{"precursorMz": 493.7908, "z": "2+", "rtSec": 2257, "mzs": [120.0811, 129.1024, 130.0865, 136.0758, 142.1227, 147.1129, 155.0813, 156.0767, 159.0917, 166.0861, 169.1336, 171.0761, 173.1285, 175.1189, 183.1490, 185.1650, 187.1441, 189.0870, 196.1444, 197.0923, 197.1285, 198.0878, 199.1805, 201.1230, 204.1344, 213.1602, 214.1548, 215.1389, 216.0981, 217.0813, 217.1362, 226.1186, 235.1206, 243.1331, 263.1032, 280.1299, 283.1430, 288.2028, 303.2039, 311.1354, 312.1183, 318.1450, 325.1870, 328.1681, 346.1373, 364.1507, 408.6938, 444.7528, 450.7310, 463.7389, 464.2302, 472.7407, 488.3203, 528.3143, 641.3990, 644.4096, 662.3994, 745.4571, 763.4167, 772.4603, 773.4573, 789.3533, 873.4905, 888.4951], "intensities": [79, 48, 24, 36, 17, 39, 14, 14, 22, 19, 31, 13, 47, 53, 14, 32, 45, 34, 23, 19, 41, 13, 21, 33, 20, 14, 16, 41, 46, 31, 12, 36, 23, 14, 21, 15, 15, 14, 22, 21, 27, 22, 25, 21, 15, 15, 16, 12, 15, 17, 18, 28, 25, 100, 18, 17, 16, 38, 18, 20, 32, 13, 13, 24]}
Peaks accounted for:
147.1129 y1 +K
204.1344 y2 +G
303.2039 y3 +V
528.3143 y5 +PQ
641.3990 y6 +L
873.4905 y8 +TM
215.1389 b2 +LT
129.1024 y1-18
130.0865 y1-17
197.1285 b2-18
328.1681 b3-18
187.1441 a2
325.1870 int PQV
Rank 1: LTMLPQVGK
Match confidence: 0.99
Other candidates: none
Formula: C44H79N11O12S
Calculated mass: 985.5630 Da
Precursor mass error: +4.1 ppm
Matched intensity: 27%
Cleavages seen: 7 of 8
Protein's organism: Homo sapiens
Precursor neutral mass: 985.567 Da

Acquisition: The sample was prepared from Homo sapiens. Bacteria cross-linked to magnetic beads infected HBMECs (4 h); cells lysed by needle, bacteria-containing vesicles isolated magnetically, boiled in SDS buffer, SDS-PAGE; LC-MS/MS on Q Exactive HF, Proteome Discoverer. Conditions of this sample: strain: HBMEC (human brain microvascular endothelial cells). The peptides come from proteins digested with trypsin. Acquired on Q Exactive HF with HCD.